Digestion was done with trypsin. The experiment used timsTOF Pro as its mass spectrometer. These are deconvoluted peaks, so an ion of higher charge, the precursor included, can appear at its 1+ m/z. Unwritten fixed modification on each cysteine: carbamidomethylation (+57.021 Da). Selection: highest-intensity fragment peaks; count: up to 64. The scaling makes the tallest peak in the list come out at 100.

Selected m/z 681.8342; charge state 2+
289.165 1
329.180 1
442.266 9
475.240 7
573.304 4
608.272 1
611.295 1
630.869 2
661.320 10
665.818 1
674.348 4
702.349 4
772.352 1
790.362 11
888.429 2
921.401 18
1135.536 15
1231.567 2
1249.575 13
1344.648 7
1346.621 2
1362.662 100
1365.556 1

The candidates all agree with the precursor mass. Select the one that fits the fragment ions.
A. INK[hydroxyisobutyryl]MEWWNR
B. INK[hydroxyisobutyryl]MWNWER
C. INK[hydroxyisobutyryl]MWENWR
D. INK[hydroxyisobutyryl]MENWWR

A
Totals of matched b and y ions: 11 for A, 6 for B, 8 for C and 8 for D.

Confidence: 90%
Matched peaks: 289.165 y_2, 329.180 internal NK[hydroxyisobutyryl], 442.266 b_3, 475.240 y_3, 573.304 b_4, 661.320 y_4, 702.349 b_5, 772.352 y_5-H2O, 790.362 y_5, 888.429 b_6, 921.401 y_6, 1135.536 y_7, 1231.567 y_8-H2O, 1249.575 y_8, 1362.662 p